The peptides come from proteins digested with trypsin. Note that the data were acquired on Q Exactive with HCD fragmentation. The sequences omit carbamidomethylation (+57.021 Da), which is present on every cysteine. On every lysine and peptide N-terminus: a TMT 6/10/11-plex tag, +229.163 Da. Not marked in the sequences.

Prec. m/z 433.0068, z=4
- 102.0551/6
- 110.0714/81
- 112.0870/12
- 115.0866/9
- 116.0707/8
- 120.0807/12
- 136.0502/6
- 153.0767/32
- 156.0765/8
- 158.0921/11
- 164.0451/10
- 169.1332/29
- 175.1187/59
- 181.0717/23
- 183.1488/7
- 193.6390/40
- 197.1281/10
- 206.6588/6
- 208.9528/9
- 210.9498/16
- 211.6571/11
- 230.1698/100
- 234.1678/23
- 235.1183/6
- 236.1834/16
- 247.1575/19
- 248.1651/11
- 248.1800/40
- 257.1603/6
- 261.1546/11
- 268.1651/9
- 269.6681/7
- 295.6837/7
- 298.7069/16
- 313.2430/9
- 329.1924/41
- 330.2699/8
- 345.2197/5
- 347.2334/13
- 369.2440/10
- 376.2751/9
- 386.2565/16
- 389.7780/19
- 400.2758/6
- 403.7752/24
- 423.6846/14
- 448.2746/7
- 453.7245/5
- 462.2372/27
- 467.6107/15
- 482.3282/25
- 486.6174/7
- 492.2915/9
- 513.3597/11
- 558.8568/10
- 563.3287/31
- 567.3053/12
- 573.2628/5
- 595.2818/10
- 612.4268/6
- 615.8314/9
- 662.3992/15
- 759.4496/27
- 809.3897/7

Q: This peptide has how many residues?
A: The peptide is 13 residues long.

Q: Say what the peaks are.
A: 175.1187 = y_1, 329.1924 = y_3, 573.2628 = y_5, 462.2372 = y_8^2, 567.3053 = y_10^2, 615.8314 = y_11^2, 193.6390 = b_1^2, 298.7069 = b_3^2, 347.2334 = b_4^2, 403.7752 = b_5^2, 386.2565 = b_8^3, 467.6107 = b_10^3, 486.6174 = b_11^3, 158.0921 = y_1-NH3, 809.3897 = y_7-NH3, 453.7245 = y_8-NH3^2, 482.3282 = b_2-NH3, 595.2818 = internal-PPRED, 102.0551 = immonium E, 112.0870 = immonium R-NH3, 230.1698 = whole tag

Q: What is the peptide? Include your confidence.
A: {"RLPPLPPREDGPR": "99%"}